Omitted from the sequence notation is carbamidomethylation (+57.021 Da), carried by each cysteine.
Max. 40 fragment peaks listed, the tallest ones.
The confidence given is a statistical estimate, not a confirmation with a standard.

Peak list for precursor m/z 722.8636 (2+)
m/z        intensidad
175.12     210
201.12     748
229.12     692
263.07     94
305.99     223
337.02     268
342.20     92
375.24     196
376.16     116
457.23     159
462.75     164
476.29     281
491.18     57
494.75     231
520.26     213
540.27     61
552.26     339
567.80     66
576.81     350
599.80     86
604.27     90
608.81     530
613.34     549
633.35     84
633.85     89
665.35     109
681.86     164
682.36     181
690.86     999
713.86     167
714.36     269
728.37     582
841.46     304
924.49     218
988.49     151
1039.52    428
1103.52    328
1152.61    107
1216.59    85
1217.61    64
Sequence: DLLDM[Oxidation]IDHTSIR [confident, 99%]
Molecular formula: C60H101N17O22S | Intensity explained: 90%
Peak labels: 175.12 y1 | 201.12 a2 | 229.12 b2 | 263.07 int DM[Oxidation] | 342.20 b3 | 375.24 y3 | 376.16 int LDM[Oxidation] | 457.23 b4 | 462.75 y8-CH4SO^2 | 476.29 y4 | 491.18 int DM[Oxidation]ID | 494.75 y8^2 | 520.26 y9-CH4SO^2 | 540.27 b5-CH4SO | 552.26 y9^2 | 576.81 y10-CH4SO^2 | 599.80 y10-H2O^2 | 604.27 b5 | 608.81 y10^2 | 613.34 y5 | 633.35 y11-CH4SO^2 | 633.85 y11-CH4SO^2 isotope | 665.35 y11^2 | 690.86 prec-CH4SO^2 | 713.86 prec-H2O^2 | 714.36 prec-H2O^2 isotope | 728.37 y6 | 841.46 y7 | 924.49 y8-CH4SO | 988.49 y8 | 1039.52 y9-CH4SO | 1103.52 y9 | 1152.61 y10-CH4SO

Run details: Organism: Homo sapiens. Peptides were produced with trypsin as the protease. The method of fragmentation was HCD.